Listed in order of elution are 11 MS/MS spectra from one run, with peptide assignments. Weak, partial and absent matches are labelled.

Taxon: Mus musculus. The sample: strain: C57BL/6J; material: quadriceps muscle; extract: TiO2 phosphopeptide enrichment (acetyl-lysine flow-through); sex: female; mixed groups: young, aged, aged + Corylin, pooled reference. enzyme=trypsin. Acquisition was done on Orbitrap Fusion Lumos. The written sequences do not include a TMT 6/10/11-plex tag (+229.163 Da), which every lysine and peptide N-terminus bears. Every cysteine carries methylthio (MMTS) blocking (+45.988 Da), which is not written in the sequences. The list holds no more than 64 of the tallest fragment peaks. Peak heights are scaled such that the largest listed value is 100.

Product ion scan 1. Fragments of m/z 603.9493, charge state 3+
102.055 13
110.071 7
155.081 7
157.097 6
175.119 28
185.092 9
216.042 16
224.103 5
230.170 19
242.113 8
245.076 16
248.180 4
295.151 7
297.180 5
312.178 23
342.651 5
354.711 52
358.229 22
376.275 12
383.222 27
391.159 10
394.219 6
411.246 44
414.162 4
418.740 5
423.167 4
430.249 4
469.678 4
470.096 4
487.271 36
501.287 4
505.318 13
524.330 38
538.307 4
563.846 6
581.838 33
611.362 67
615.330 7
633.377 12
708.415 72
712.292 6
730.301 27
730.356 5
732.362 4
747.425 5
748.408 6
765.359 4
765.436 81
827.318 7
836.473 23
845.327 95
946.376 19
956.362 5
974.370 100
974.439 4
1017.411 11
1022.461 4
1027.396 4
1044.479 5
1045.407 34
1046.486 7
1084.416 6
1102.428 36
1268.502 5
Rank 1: QEY[Phospho]DEAGPSIVHR
Confidence in the match: near certain
Next best: -
Mods: phosphorylation on Y3 | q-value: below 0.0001
Peak assignments:
974.370 → b5
845.327 → b4
765.436 → y7
708.415 → y6
611.362 → y5
354.711 → y6++
411.246 → y3
524.330 → y4
1102.428 → b7
487.271 → b2
1045.407 → b6
175.119 → y1
730.301 → b3
383.222 → y7++
312.178 → y2
836.473 → y8
358.229 → b1
946.376 → a5
230.170 → intact tag
216.042 → immonium Y(ph)
245.076 → int(DE)
102.055 → immonium E
1017.411 → a6
185.092 → int(PS)
242.113 → int(GPS)
295.151 → y2-NH3
110.071 → immonium H
155.081 → int(GP)
827.318 → b4-H2O
748.408 → y7-NH3
712.292 → b3-H2O
157.097 → int(PS-CO)
1084.416 → b7-H2O
394.219 → y3-NH3
418.740 → y8++
1268.502 → b9-H2O
956.362 → b5-H2O
224.103 → int(GPS-H2O)
747.425 → y7-H2O
297.180 → y5-H2O++
1027.396 → b6-H2O

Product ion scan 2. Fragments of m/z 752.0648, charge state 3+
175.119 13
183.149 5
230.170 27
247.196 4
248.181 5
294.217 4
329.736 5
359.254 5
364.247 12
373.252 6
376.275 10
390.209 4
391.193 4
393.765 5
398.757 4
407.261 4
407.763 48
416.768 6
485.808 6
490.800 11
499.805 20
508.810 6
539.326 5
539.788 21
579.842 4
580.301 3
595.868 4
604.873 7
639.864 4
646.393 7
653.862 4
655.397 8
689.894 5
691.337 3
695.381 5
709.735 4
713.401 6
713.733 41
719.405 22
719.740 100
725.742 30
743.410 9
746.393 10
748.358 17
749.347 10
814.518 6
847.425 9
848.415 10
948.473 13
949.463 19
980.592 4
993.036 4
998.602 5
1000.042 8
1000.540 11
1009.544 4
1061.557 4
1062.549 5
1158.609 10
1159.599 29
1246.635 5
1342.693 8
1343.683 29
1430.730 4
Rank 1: KASS[Phospho]PSPLTVGTAESQR
Confidence in the match: likely
Next best: KAS[Phospho]SPSPLTVGTAESQR (long shot)
Same sequence; the site is what is uncertain.
Source protein: mRNA-decapping enzyme 1A (Dcp1a, Q91YD3)
Peak assignments (top candidate):
407.763 → b4-H3PO4++
230.170 → intact tag
719.405 → prec-H3PO4+++
539.788 → b6-H2O++
499.805 → b6-H3PO4++
748.358 → y7
948.473 → y9
175.119 → y1
364.247 → b3-H2O++
746.393 → prec-NH3+++
1158.609 → y11
847.425 → y8
655.397 → b9-H3PO4++
1342.693 → y13
604.873 → b8-H3PO4++
814.518 → b4-H3PO4
373.252 → b3++
998.602 → b6-H3PO4
329.736 → b2++
695.381 → b9-H2O++
1009.544 → b5
390.209 → y3
1061.557 → y10
653.862 → b8++
294.217 → b1++
691.337 → y6

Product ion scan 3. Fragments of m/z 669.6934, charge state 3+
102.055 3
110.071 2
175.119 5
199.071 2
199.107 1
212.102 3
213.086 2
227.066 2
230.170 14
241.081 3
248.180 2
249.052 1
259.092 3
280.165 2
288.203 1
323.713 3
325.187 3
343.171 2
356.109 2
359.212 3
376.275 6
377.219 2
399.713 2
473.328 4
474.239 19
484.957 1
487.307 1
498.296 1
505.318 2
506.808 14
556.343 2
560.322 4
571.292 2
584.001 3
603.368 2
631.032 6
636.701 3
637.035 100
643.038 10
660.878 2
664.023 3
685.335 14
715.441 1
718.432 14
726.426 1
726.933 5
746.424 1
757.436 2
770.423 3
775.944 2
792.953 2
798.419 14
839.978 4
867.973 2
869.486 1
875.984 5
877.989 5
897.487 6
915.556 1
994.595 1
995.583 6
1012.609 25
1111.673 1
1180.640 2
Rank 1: EDPNLVPSIS[Phospho]NKR
Confidence in the match: likely
Next best: EDPNLVPS[Phospho]ISNKR (long shot)
Same sequence; the site is what is uncertain.
Peak assignments (top candidate):
637.035 → prec-H3PO4+++
1012.609 → y7-H3PO4
474.239 → b2
506.808 → y7-H3PO4++
718.432 → y11-H3PO4++
798.419 → b5
230.170 → intact tag
685.335 → b4
897.487 → b6
175.119 → y1
325.187 → int(PNL)
770.423 → a5
359.212 → b1
102.055 → immonium E
664.023 → prec-NH3+++
323.713 → y3++
212.102 → int(PN)
213.086 → int(DP)
571.292 → b3
556.343 → y8-H3PO4++
775.944 → y12-H3PO4++
715.441 → y4-H3PO4
915.556 → y6-H3PO4
869.486 → a6
1111.673 → y8-H3PO4

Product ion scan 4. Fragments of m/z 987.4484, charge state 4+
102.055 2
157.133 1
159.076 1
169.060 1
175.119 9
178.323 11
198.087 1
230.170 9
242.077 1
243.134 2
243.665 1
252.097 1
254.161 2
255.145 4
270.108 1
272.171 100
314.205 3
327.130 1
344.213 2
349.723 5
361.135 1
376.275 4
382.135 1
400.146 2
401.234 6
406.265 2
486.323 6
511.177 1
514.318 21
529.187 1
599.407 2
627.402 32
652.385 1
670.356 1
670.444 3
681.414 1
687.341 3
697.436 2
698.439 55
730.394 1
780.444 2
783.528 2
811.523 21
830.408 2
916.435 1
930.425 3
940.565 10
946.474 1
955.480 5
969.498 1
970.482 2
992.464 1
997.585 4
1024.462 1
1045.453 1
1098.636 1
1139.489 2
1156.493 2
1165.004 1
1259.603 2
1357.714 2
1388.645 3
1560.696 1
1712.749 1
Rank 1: NGILAIEGTGSDVDDDM[Oxidation]S[Phospho]GDEKQDNESNVDPR
Confidence in the match: very likely
Next best: -
Mods: oxidation on M17 and phosphorylation on S18 | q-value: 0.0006 | Source protein: Ubiquitin carboxyl-terminal hydrolase 9X (Usp9x, P70398)
Peak assignments:
272.171 → y2
698.439 → b5
627.402 → b4
514.318 → b3
811.523 → b6
940.565 → b7
175.119 → y1
230.170 → intact tag
401.234 → b2
486.323 → a3
997.585 → b8
255.145 → y2-NH3
930.425 → y8
670.444 → a5
687.341 → y6
254.161 → y2-H2O
102.055 → immonium E
830.408 → y12++
1357.714 → b12
344.213 → b1
243.134 → int(IE)
783.528 → a6
599.407 → a4
1156.493 → y10-NH3
1139.489 → y18-H3PO4++
916.435 → y14++
1024.462 → y16-H3PO4++
1045.453 → y9
1098.636 → b9
159.076 → int(GT)
681.414 → b5-NH3
730.394 → int(DEKQ)
361.135 → int(TGSD)

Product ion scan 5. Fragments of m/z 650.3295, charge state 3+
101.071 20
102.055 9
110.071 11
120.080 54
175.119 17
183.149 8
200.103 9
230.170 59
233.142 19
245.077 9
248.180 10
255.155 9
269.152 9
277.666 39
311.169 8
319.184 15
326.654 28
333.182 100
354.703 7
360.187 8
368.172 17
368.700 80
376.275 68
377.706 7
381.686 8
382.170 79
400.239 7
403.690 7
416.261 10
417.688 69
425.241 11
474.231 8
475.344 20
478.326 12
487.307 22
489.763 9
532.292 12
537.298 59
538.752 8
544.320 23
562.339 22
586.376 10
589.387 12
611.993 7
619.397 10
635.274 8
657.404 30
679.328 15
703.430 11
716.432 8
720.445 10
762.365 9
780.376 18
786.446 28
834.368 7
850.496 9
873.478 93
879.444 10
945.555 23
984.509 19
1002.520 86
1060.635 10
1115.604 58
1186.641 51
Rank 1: T[Phospho]SHQALESELQQLR
Confidence in the match: likely
Next best: TS[Phospho]HQALESELQQLR (long shot)
Same sequence; the site is what is uncertain.
Source protein: Pre-B-cell leukemia transcription factor-interacting protein 1 (Pbxip1, Q3TVI8)
Peak assignments (top candidate):
333.182 → b4-H3PO4++
873.478 → y7
1002.520 → y8
368.700 → b5-H3PO4++
382.170 → b4++
417.688 → b5++
537.298 → b3-H3PO4
230.170 → intact tag
1115.604 → y9
1186.641 → y10
657.404 → y5
786.446 → y6
544.320 → y4
101.071 → immonium Q
984.509 → y8-H2O
175.119 → y1
425.241 → b6-H3PO4++
110.071 → immonium H
416.261 → y3
489.763 → b7-H3PO4++
269.152 → b3-H3PO4++
200.103 → int(QA)
102.055 → immonium E
474.231 → b6++
538.752 → b7++
635.274 → b3
834.368 → b5
400.239 → b2-H3PO4

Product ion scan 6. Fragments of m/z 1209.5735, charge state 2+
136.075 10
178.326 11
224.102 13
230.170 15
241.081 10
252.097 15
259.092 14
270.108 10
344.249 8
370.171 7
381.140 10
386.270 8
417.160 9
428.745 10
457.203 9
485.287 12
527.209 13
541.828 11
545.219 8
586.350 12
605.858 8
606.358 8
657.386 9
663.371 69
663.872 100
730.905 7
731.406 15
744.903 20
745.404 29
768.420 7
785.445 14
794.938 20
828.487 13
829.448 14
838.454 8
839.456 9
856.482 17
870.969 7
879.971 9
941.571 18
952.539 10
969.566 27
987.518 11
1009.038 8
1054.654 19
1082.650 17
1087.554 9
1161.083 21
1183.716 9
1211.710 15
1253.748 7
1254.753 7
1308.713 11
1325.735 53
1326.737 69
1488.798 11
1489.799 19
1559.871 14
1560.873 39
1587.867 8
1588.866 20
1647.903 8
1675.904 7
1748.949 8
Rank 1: RAEAQALLQDYVSTQS[Phospho]AEE
Confidence in the match: toss-up
Next best: RAEAQALLQDYVS[Phospho]TQSAEE (long shot); RAEAQALLQDYVST[Phospho]QSAEE (long shot)
Same sequence; the site is what is uncertain.
Peak assignments (top candidate):
663.872 → b10++ isotope
1326.737 → b10 isotope
663.371 → b10++
1325.735 → b10
745.404 → b11++ isotope
969.566 → b7
744.903 → b11++
1489.799 → b11 isotope
1054.654 → a8
941.571 → a7
856.482 → b6
1082.650 → b8
230.170 → intact tag
829.448 → b13-NH3++
259.092 → y2-H2O
785.445 → b5
1559.871 → a12
828.487 → a6
586.350 → b3
1488.798 → b11
1308.713 → b10-NH3
952.539 → b7-NH3
136.075 → immonium Y
417.160 → y4-H3PO4
839.456 → b6-NH3
879.971 → b14-NH3++
657.386 → b4
1587.867 → b12
545.219 → y5-H3PO4
606.358 → b9++ isotope
386.270 → b1
605.858 → b9++
768.420 → b5-NH3

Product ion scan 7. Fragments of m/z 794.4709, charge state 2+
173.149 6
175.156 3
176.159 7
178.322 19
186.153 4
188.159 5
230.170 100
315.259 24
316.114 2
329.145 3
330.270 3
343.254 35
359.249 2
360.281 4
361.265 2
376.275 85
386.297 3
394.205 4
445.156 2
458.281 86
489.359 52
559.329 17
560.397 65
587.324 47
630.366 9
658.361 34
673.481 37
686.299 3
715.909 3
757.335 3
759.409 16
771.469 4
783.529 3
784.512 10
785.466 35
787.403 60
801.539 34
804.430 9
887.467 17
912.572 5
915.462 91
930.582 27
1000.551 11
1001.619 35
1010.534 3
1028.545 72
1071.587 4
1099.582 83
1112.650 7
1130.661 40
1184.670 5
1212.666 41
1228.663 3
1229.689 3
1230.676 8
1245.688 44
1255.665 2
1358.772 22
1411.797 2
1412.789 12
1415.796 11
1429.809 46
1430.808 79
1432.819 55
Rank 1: LDEAEQLALK
Confidence in the match: toss-up
Next best: LDEAEQIALK (toss-up)
I/L variants: identical fragment masses.
Peak assignments (top candidate):
230.170 → intact tag
915.462 → b6
458.281 → b2
376.275 → y1
1099.582 → b8
1028.545 → b7
560.397 → y3
787.403 → b5
489.359 → y2
587.324 → b3
1245.688 → y9
1212.666 → b9
1130.661 → y8
673.481 → y4
785.466 → prec-H2O++
1001.619 → y7
343.254 → b1
658.361 → b4
801.539 → y5
930.582 → y6
315.259 → a1
559.329 → a3
887.467 → a6
759.409 → a5
1000.551 → a7
784.512 → y5-NH3
630.366 → a4
1112.650 → y8-H2O
912.572 → y6-H2O
1184.670 → a9
1071.587 → a8
329.145 → int(AEQ)
1010.534 → b7-H2O
1228.663 → y9-NH3
359.249 → y1-NH3
445.156 → int(DEAE)
316.114 → int(DEA)

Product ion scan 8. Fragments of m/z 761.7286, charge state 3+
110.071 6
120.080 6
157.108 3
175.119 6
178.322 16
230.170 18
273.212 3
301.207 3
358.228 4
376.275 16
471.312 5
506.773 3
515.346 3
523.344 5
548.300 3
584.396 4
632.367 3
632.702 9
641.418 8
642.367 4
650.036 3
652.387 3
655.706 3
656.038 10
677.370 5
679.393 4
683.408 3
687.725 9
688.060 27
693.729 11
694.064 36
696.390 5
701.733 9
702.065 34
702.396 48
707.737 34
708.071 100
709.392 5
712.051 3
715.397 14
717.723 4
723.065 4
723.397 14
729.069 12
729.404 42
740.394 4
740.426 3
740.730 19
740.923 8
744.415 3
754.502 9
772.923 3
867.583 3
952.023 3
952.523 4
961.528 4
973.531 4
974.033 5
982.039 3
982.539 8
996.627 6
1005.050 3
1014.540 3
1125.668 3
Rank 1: AGLLGLLEEM[Oxidation]RDERLS[Phospho]R
Confidence in the match: very likely
Next best: -
Mods: oxidation on M10 and phosphorylation on S16 | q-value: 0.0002
Peak assignments:
230.170 → intact tag
729.069 → prec-H3PO4+++
754.502 → b6
641.418 → b5
996.627 → b8
175.119 → y1
471.312 → b3
642.367 → y5-H3PO4
740.394 → prec-CH4SO+++
358.228 → b2
584.396 → b4
1125.668 → b9
301.207 → b1
867.583 → b7
273.212 → a1
157.108 → y1-H2O

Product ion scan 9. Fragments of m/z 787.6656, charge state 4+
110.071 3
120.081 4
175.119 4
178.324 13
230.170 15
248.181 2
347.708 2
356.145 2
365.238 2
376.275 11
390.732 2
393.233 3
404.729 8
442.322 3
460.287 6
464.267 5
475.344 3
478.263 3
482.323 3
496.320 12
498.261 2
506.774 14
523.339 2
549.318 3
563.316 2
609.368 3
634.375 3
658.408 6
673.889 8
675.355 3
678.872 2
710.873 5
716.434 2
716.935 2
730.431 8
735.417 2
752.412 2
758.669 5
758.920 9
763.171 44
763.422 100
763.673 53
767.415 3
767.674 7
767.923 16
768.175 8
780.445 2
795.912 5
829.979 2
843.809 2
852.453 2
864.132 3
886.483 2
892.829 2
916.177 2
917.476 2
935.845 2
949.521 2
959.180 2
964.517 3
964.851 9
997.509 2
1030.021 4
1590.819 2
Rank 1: YAGLKPEELPTCES[Phospho]LKDTIAR
Confidence in the match: likely
Next best: YAGLKPEELPT[Phospho]CESLKDTIAR (long shot)
Same sequence; the site is what is uncertain.
Source protein: Phosphoglycerate mutase 2 (Pgam2, O70250)
Peak assignments (top candidate):
763.422 → prec-H3PO4++++ isotope
763.673 → prec-H3PO4++++ 2nd isotope
763.171 → prec-H3PO4++++
230.170 → intact tag
496.320 → b5++
730.431 → b9++
673.889 → b8++
460.287 → y4
795.912 → y12-H3PO4++
464.267 → b2
1030.021 → y16-H3PO4++
175.119 → y1
609.368 → b7++
393.233 → b1
634.375 → b4
1590.819 → y12-H3PO4
356.145 → int(PEE)
852.453 → y13-H3PO4++
365.238 → a1

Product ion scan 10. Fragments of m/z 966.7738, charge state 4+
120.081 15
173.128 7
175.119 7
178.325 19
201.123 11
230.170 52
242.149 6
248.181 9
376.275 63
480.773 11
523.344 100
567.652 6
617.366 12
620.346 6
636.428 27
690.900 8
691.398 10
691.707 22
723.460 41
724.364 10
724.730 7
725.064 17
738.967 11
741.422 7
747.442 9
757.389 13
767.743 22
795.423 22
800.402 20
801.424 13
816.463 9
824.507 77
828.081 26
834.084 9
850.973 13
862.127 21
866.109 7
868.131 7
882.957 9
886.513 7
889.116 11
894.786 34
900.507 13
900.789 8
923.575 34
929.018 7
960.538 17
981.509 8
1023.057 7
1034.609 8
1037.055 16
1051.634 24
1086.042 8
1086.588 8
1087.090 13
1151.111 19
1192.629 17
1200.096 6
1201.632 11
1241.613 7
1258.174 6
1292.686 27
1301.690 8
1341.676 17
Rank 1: EKEDKGQES[Phospho]VGSEVETLSIQVTSLFK
Confidence in the match: near certain
Next best: -
Mods: phosphorylation on S9 | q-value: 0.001 | Source protein: Optineurin (Optn, Q8K3K8)
Peak assignments:
523.344 → y2
824.507 → y5
376.275 → y1
230.170 → intact tag
723.460 → y4
923.575 → y6
636.428 → y3
1051.634 → y7
800.402 → b15+++
1151.111 → b15-H3PO4++
960.538 → b4
1341.676 → b18-H2O++
1037.055 → b13-H3PO4++
120.081 → immonium F
1087.090 → b14-H3PO4++ isotope
900.507 → b10-H3PO4++
850.973 → b9-H3PO4++
757.389 → b14+++
480.773 → b4++
201.123 → int(LS)
1201.632 → b16-H3PO4++
724.364 → b13+++
834.084 → b16+++
816.463 → b8++
1034.609 → y7-NH3
1086.588 → b14-H3PO4++
1301.690 → b18-H3PO4++
900.789 → b18+++
1086.042 → b13++
1241.613 → b16-H2O++
929.018 → b11-H3PO4++
173.128 → int(LS-CO)
1200.096 → b15++
1258.174 → b17-H3PO4++
242.149 → int(IQ)

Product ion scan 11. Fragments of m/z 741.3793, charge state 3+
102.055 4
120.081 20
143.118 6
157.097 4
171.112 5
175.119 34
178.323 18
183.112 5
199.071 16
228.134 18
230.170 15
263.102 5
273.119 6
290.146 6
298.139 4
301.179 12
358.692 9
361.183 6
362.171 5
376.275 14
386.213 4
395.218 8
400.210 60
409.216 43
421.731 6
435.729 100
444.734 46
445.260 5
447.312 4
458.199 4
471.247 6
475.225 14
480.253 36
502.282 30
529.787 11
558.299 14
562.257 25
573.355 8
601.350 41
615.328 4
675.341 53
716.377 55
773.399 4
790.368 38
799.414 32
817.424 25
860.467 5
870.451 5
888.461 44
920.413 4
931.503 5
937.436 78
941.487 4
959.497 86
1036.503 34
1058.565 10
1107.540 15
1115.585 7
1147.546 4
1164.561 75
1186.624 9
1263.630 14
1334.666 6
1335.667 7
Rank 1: GTGGVDTAAVGAVFDISNADR
Confidence in the match: near certain
Next best: -
Mods: only the fixed ones | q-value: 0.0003 | Source protein: Creatine kinase M-type (Ckm, P07310)
Peak assignments:
959.497 → b9
937.436 → y8
1164.561 → y11
716.377 → b6
675.341 → y6
888.461 → b8
601.350 → b5
790.368 → y7
175.119 → y1
1036.503 → y9
799.414 → b7-H2O
502.282 → b4
817.424 → b7
562.257 → y5
120.081 → immonium F
228.134 → int(AVG)
230.170 → intact tag
1107.540 → y10
475.225 → y4
1263.630 → y12
1058.565 → b10
1186.624 → b12
573.355 → a5
1115.585 → b11
1335.667 → y13 isotope
143.118 → int(AV-CO)
1334.666 → y13
273.119 → y2-NH3
290.146 → y2
361.183 → y3
931.503 → a9
171.112 → int(AV)
362.171 → int(VFD)
860.467 → a8
263.102 → int(FD)
870.451 → b8-H2O
445.260 → b3
941.487 → b9-H2O
157.097 → int(GV)
458.199 → y4-NH3
1147.546 → y11-NH3
920.413 → y8-NH3